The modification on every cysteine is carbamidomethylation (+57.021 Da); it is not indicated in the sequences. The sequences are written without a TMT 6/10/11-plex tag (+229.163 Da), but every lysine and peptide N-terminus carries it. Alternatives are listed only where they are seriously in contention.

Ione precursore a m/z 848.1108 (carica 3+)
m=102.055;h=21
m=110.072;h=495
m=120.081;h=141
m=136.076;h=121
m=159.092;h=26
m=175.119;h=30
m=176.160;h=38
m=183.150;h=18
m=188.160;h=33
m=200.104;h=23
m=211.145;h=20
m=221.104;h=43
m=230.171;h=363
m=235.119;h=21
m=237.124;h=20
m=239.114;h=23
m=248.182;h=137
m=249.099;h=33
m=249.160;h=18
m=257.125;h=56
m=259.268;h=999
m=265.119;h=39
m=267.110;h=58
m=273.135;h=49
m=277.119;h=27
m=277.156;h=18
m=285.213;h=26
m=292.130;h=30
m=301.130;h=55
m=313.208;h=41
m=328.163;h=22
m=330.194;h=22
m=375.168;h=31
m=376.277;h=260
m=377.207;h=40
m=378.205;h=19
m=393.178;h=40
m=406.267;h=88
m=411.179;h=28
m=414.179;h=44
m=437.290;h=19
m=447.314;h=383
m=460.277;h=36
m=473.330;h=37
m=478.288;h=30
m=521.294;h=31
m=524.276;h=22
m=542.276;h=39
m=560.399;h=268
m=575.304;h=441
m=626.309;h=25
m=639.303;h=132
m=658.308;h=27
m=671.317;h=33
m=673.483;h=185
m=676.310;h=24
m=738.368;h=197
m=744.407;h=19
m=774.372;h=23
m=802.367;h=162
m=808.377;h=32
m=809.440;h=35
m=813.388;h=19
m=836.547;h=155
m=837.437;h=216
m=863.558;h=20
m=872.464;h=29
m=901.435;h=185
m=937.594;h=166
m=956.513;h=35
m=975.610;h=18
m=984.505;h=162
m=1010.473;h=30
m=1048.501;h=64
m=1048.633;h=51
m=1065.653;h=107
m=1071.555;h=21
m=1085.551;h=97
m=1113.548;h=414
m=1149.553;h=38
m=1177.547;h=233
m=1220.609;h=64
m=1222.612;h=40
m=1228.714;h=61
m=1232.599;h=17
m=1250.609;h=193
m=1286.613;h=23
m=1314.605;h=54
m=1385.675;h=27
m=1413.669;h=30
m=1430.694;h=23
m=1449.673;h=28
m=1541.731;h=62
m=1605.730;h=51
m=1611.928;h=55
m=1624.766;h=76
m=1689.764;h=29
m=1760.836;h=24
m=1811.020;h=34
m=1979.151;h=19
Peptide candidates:
#1 M(ox)FN(deam)YVFEHYQTYLIAK, probability 99%
Formula: C116[13C]8H178N22[15N]2O31S
Explained intensity: 65%
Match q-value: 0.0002
Protein match: D-alanyl-D-alanine carboxypeptidase DacB (dacB, P35150)
Location: 259-274
Measured neutral mass: 2541.311 Da
Peak labels:
  102.055 E immonium
  110.072 H immonium
  120.081 F immonium
  136.076 Y immonium
  230.171 whole tag
  375.168 internal-YQT-H2O
  376.277 y1
  377.207 b1
  378.205 internal-TYL
  393.178 internal-YQT
  414.179 internal-FEH
  447.314 y2
  460.277 b2-CH4SO
  524.276 b2
  560.399 y3
  575.304 b3-CH4SO
  639.303 b3
  673.483 y4
  738.368 b4-CH4SO
  774.372 a4
  802.367 b4
  836.547 y5
  837.437 b5-CH4SO
  901.435 b5
  937.594 y6
  984.505 b6-CH4SO
  1048.501 b6
  1048.633 y7-NH3
  1065.653 y7
  1113.548 b7-CH4SO
  1149.553 a7
  1177.547 b7
  1228.714 y8
  1250.609 b8-CH4SO
  1286.613 a8
  1314.605 b8
  1413.669 b9-CH4SO
  1541.731 b10-CH4SO
  1605.730 b10
  1689.764 b11-NH3

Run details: Sample: Bacillus subtilis PY79. Recorded for this sample: strain: PY79; material: mature spores; extract: high pH reversed-phase peptide fraction; fraction: 6. Protein cleavage by trypsin. Mass spectrometer: Orbitrap Fusion.